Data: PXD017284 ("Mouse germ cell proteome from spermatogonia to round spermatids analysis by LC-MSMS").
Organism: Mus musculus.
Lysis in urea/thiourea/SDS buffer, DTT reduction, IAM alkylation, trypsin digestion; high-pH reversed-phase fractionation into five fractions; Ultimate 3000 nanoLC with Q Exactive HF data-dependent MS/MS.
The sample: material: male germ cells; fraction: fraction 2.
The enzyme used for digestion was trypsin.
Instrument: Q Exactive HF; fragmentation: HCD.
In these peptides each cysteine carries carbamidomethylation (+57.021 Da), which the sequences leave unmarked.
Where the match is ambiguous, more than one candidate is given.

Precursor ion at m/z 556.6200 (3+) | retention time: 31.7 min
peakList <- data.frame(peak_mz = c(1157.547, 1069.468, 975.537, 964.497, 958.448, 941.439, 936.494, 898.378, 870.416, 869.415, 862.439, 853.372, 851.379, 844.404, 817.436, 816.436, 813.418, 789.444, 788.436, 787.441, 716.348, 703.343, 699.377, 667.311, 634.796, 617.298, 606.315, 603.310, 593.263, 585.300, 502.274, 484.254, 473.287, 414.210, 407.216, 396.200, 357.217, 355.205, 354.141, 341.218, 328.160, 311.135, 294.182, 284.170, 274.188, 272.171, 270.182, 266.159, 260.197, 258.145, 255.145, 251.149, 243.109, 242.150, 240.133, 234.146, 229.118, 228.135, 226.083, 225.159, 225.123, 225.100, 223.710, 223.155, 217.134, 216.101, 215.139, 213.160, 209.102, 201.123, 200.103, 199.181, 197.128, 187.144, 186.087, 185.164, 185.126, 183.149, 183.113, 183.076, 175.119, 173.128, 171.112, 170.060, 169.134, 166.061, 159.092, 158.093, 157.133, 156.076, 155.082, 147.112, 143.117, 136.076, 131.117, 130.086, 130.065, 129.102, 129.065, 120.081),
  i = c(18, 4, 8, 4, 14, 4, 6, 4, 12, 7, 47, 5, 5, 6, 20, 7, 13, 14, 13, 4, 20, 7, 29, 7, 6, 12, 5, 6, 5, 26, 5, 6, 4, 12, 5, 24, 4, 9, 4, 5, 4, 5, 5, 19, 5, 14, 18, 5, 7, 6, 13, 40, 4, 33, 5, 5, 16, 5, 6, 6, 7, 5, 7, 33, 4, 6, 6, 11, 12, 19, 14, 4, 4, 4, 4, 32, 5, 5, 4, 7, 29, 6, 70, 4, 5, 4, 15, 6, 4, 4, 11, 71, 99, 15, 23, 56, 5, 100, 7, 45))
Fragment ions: 129.10 -> y1-H2O; 143.12 -> a2; 147.11 -> y1; 171.11 -> b2; 130.09 -> y1-NH3; 585.30 -> y5; 716.35 -> y6; 284.17 -> y2; 270.18 -> b3; 1157.55 -> y10; 958.45 -> y8; 355.21 -> y3; 844.40 -> y7; 634.80 -> y11-NH3^2+; 484.25 -> y4; 341.22 -> internal VLQ; 1069.47 -> y9-NH3
Possible peptides:
- AVVLQAQNQMTEAHK	99%
Formula: C70H118N22O23S | Monoisotopic mass: 1666.8461 Da | Cleavages seen: 11 of 14 | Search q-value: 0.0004 | From protein: Anaphase-promoting complex subunit 5 (Anapc5, Q8BTZ4) | Residues: 533-547 | Protein's organism: Mus musculus | Residues the ladder does not order: A1-V2, L4-Q5, A6-Q7